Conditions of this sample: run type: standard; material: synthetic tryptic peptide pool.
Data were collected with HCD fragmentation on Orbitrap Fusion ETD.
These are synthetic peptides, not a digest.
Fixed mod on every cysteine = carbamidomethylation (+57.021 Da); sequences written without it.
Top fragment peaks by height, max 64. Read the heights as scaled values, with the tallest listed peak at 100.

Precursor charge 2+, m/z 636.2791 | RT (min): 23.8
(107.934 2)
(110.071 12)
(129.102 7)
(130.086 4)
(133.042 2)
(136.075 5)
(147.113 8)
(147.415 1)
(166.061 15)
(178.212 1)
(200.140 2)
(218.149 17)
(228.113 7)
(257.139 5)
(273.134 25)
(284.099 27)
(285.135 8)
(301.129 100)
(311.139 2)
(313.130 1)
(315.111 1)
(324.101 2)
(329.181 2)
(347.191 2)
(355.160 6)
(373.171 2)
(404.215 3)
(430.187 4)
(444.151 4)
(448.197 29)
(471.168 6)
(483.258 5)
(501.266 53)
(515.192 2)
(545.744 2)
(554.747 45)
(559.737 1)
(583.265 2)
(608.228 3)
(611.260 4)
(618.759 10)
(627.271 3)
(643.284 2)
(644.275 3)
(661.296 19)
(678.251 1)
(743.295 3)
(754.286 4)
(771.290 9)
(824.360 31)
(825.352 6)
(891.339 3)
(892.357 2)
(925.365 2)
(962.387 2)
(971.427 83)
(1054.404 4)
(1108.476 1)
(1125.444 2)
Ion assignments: {"110.071": "imm. H", "129.102": "y1-H2O", "130.086": "y1-NH3", "133.042": "imm. C(cam)", "136.075": "imm. Y", "147.113": "y1", "200.140": "y2-H2O", "218.149": "y2", "257.139": "internal-HF-CO", "273.134": "a2", "285.135": "internal-HF", "301.129": "b2", "311.139": "internal-FY", "315.111": "internal-CPG", "324.101": "internal-YC", "329.181": "y3-H2O", "347.191": "y3", "355.160": "internal-PGEA", "404.215": "y4", "430.187": "b3-H2O", "444.151": "internal-CPGE", "448.197": "b3", "471.168": "internal-FYC", "483.258": "y5-H2O", "501.266": "y5", "545.744": "y9-H2O²⁺", "554.747": "y9²⁺", "583.265": "a4", "608.228": "internal-HFYC", "611.260": "b4", "627.271": "precursor-H2O²⁺", "643.284": "y6-H2O", "644.275": "y6-NH3", "661.296": "y6", "743.295": "a5", "771.290": "b5", "824.360": "y7", "825.352": "y7+i", "925.365": "b7", "971.427": "y8", "1054.404": "b8", "1108.476": "y9", "1125.444": "b9"}
Hits:
- YHFYCPGEAK, probability 99%
Modifications: only the fixed ones | Elemental formula: C59H78N14O16S | Theoretical neutral mass: 1270.5441 Da | Error: -0.4 ppm | Intensity explained: 87% | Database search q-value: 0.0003 | Measured neutral mass: 1270.544 Da